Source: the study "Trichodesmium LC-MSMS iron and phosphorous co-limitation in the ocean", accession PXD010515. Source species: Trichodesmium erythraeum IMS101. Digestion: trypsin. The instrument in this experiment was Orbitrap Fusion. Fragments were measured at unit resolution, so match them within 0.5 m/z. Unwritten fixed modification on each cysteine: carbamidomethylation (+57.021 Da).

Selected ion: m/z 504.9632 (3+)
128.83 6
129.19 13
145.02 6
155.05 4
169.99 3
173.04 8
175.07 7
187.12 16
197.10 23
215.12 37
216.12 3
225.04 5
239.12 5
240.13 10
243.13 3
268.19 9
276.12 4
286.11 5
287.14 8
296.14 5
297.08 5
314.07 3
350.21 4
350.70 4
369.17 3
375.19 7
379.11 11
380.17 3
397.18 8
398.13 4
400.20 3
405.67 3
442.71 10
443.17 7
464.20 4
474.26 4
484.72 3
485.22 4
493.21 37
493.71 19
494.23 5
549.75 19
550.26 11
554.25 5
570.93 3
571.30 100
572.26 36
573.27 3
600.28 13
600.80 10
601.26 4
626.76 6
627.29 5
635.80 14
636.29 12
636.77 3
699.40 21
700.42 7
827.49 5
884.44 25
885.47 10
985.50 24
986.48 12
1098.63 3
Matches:
  EIATITGQKPVVTR (confidence 0.99)
Mass error: +0.4 ppm
From protein: Large ribosomal subunit protein uL5 (rplE, Q110B9)
Order not fixed by the main ion series: E1-I2
Assignments:
175.07,y1
215.12,a2
225.04,b2-H2O
243.13,b2
276.12,y2
296.14,b3-H2O
314.07,b3
350.21,y6++
375.19,y3
397.18,b4-H2O
442.71,y8++
474.26,y4
493.21,y9++
549.75,y10++
554.25,y5-NH3
571.30,y5
572.26,y5 M+1
600.28,y11++
635.80,y12++
699.40,y6
700.42,y6 M+1
827.49,y7
884.44,y8
885.47,y8 M+1
985.50,y9
986.48,y9 M+1
1098.63,y10